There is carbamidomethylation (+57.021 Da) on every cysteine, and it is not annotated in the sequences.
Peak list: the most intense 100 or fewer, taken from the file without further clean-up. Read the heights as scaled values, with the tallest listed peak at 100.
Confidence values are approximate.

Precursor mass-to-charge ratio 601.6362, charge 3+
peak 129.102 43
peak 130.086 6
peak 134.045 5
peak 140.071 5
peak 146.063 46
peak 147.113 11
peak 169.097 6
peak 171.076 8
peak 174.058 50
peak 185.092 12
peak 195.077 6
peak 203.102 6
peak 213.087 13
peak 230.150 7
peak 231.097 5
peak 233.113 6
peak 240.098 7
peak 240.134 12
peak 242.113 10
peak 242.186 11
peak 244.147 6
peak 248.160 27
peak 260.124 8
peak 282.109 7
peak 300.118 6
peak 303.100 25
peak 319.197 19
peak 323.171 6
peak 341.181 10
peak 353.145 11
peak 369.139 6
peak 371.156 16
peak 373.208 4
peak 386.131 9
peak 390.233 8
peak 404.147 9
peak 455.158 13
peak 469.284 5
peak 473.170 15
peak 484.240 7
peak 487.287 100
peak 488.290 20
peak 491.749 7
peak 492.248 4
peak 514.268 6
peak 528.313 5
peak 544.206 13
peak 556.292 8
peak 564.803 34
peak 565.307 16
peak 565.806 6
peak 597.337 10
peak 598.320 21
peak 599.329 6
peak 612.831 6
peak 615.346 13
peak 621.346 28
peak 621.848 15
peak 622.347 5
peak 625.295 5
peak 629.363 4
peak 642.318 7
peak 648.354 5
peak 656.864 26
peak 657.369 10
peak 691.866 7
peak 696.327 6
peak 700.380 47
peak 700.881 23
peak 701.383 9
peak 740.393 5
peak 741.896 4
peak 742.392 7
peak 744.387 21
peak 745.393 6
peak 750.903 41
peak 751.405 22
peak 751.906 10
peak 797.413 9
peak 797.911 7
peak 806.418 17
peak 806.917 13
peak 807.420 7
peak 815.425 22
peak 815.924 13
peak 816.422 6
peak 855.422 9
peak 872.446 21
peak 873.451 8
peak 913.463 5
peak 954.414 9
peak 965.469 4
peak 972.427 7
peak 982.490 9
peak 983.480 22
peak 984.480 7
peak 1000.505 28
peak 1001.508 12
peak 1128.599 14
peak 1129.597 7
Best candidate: [Acetyl]-METSALKQQEQPAATK [99%]
Modifications: acetylation on the N-terminus | Calculated monoisotopic mass: 1801.8880 Da | Precursor error: -0.7 ppm | Intensity explained: 84% | Bond coverage: 15 of 15 | Taxon: Homo sapiens | Order not shown by the fragments: none
Peak annotations:
ion	m/z
y1-18	129.10
y1-17	130.09
a1	146.06
y1	147.11
PA internal	169.10
b1	174.06
ET-28 internal	203.10
ET-18 internal	213.09
y2-18	230.15
ET internal	231.10
PAA internal	240.13
TSA-18 internal	242.11
LK internal	242.19
y5(2+)	244.15
y2	248.16
TSA internal	260.12
b2	303.10
y3	319.20
PAAT internal	341.18
y4-17	373.21
y4	390.23
b3	404.15
b4-18	473.17
y5	487.29
y5 isotope	488.29
y9-18(2+)	491.75
y9-18(2+) isotope	492.25
b5-18	544.21
y10-17(2+)	556.29
y10(2+)	564.80
y10(2+) isotope	565.31
y10(2+) 2nd isotope	565.81
y6-18	597.34
y6-17	598.32
y6-17 isotope	599.33
y11-17(2+)	612.83
y6	615.35
y11(2+)	621.35
y11(2+) isotope	621.85
y11(2+) 2nd isotope	622.35
y12-17(2+)	648.35
y12(2+)	656.86
y12(2+) isotope	657.37
y13-17(2+)	691.87
y13(2+)	700.38
y13(2+) isotope	700.88
y13(2+) 2nd isotope	701.38
y14-18(2+)	741.90
y14-17(2+)	742.39
y7	744.39
y7 isotope	745.39
y14(2+)	750.90
y14(2+) isotope	751.41
y14(2+) 2nd isotope	751.91
y15-18(2+)	806.42
y15-18(2+) isotope	806.92
y15-18(2+) 2nd isotope	807.42
y15(2+)	815.43
y15(2+) isotope	815.92
y15(2+) 2nd isotope	816.42
y8-17	855.42
y8	872.45
y8 isotope	873.45
y9-18	982.49
y9-17	983.48
y9-17 isotope	984.48
y9	1000.51
y9 isotope	1001.51
y10	1128.60
y10 isotope	1129.60

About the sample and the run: Source organism: Homo sapiens. Digest: trypsin. Fragmentation method: HCD.